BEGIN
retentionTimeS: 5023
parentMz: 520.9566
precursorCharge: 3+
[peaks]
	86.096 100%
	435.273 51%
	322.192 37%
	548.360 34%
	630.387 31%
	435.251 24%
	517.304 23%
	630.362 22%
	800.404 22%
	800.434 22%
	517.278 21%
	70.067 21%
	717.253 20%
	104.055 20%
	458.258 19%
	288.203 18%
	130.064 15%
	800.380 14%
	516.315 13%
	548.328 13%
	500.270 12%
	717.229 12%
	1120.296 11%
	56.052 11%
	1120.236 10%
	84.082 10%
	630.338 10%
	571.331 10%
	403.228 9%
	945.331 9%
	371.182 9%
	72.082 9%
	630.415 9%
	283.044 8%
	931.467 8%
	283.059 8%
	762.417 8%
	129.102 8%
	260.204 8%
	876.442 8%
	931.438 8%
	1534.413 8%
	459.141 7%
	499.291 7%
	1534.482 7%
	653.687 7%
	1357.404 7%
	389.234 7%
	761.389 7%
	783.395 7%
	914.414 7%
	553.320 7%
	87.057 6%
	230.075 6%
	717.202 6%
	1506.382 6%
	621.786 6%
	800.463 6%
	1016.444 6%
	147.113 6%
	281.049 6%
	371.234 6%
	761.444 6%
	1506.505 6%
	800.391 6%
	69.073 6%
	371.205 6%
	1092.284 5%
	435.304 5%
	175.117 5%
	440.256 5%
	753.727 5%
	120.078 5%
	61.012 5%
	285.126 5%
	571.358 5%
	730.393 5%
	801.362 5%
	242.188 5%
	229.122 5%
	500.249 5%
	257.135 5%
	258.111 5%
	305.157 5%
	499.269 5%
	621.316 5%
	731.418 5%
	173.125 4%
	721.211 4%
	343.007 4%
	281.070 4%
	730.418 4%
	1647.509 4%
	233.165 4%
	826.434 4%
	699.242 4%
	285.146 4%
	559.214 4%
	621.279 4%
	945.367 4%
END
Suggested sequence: KLSEINDMIQELK (confidence 99%)
PTMs: none; Monoisotopic mass: 1559.8229 Da; Precursor mass error: +16.0 ppm; Explained intensity: 32%; Protein match: Alcohol dehydrogenase (Lreu_1496, A5VLL8); Location: 312-324; Protein's organism: Limosilactobacillus reuteri; Order not fixed by the main ion series: K1-L2, S3-E4
Peak assignments: immonium L/I (86.096) | y5 (630.387) | y4 (517.304) | b7 (800.404) | immonium M (104.055) | b4 (458.258) | y4-17 (500.270) | immonium K-17 (84.082) | b8 (931.467) | y1-18 (129.102) | y2 (260.204) | y7 (876.442) | y4-18 (499.291) | y3 (389.234) | b7-17 (783.395) | b8-17 (914.414) | b5-18 (553.320) | immonium N (87.057) | y1 (147.113) | y3-18 (371.234) | y6 (761.444) | b4-18 (440.256) | b5 (571.358) | b2 (242.188)

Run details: Recorded for this sample: organism: Lactobacillus reuteri; strain: ATCC 23272; material: cell pellet; time: 60 h growth; medium: MRS broth, anaerobic. Digestion was done with trypsin. Mass spectrometer: TripleTOF 5600.